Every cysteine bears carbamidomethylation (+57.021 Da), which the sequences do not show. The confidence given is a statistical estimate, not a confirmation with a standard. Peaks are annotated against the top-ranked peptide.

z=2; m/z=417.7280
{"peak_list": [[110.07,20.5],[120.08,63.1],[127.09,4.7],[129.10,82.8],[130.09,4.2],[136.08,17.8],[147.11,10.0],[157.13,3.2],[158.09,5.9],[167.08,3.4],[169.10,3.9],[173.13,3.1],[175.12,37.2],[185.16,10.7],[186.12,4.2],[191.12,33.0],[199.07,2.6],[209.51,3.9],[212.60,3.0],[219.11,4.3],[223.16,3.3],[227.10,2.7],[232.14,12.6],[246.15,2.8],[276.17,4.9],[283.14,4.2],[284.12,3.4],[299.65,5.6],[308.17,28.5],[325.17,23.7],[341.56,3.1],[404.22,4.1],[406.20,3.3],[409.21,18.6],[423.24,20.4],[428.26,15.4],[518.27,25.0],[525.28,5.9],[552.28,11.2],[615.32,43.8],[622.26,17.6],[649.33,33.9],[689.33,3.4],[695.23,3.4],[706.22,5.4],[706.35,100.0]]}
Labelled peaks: 175.12 = y1; 276.17 = y2; 423.24 = y3; 552.28 = y4; 649.33 = y5; 325.17 = y5++; 706.35 = y6; 186.12 = b2; 158.09 = y1-NH3; 689.33 = y6-NH3; 169.10 = b2-NH3; 409.21 = precursor-NH3++; 227.10 = internal-PE; 284.12 = internal-GPE; 120.08 = immonium F
Candidates:
1) KGPEFTR | 0.99
Elemental formula: C37H59N11O11
Precursor error: +2.3 ppm
Protein match: Regulation of nuclear pre-mRNA domain-containing protein 1B (RPRD1B, Q9NQG5)
Species: Homo sapiens
Measured neutral mass: 833.441 Da

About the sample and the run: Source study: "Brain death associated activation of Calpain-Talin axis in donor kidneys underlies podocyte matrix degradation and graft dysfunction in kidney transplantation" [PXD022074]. The sample under study is from Homo sapiens. Proteolytic enzyme: trypsin. The mass spectrometer used for acquisition was Q Exactive HF.